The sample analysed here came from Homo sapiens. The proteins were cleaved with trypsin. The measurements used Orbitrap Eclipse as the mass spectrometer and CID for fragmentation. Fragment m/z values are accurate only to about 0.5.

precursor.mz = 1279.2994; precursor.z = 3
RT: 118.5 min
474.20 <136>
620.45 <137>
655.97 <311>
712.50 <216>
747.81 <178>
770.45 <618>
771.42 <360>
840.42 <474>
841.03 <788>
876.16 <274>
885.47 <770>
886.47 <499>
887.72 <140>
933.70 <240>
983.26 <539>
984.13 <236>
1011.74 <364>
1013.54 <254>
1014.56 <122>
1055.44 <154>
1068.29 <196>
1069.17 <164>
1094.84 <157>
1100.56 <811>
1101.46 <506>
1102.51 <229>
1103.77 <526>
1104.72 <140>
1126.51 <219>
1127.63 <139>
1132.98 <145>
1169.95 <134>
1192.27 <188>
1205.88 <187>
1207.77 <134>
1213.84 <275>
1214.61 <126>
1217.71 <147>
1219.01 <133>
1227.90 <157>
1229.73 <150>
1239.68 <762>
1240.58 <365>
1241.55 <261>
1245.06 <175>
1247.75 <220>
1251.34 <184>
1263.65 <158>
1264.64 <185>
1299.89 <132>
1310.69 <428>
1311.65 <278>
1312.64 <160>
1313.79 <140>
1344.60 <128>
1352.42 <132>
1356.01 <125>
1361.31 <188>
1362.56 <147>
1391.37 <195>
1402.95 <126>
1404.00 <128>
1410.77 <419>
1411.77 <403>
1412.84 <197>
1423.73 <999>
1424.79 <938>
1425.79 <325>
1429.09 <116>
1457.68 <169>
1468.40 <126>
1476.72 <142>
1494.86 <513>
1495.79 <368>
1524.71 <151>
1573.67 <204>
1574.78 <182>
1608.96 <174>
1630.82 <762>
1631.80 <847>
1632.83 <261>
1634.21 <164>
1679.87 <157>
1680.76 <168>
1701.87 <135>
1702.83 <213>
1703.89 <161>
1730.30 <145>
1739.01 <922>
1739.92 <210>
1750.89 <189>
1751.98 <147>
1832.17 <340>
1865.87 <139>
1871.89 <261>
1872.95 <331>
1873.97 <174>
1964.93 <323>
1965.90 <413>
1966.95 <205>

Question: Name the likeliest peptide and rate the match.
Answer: [+304.2071]-FDTEEEAIAIANAADVGLAGYFYSQDPAQIWR
Confidence: confident
Not ruled out: nothing close

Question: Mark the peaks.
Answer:
mz,ion
474.20,y3+
770.45,y6+
885.47,y7+
1013.54,y8+
1100.56,y9+
1263.65,y10+
1410.77,y11+
1630.82,y13+
1701.87,y14+
1871.89,y16+
1356.01,y25++
1391.37,y26++
1055.44,b6+
1126.51,b7+
1239.68,b8+
1310.69,b9+
1423.73,b10+
1494.86,b11+
1679.87,b13+
1750.89,b14+
1865.87,b15+
1964.93,b16+
983.26,b16++
1011.74,b17++
1068.29,b18++
1103.77,b19++
1213.84,b21++
1094.84,b19-H2O++
1608.96,b28-H2O++ or b12+
771.42,y6+ isotope
886.47,y7+ isotope
1014.56,y8+ isotope
1101.46,y9+ isotope
1127.63,b7+ isotope
1240.58,b8+ isotope
1311.65,b9+ isotope
1411.77,y11+ isotope
1424.79,b10+ isotope
1495.79,b11+ isotope
1631.80,y13+ isotope
1680.76,b13+ isotope
1751.98,b14+ isotope
1872.95,y16+ isotope
1965.90,b16+ isotope

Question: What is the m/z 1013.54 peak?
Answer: Ion y8+ is the peak at m/z 1013.54: the last 8 residues (QDPAQIWR), charge 1+.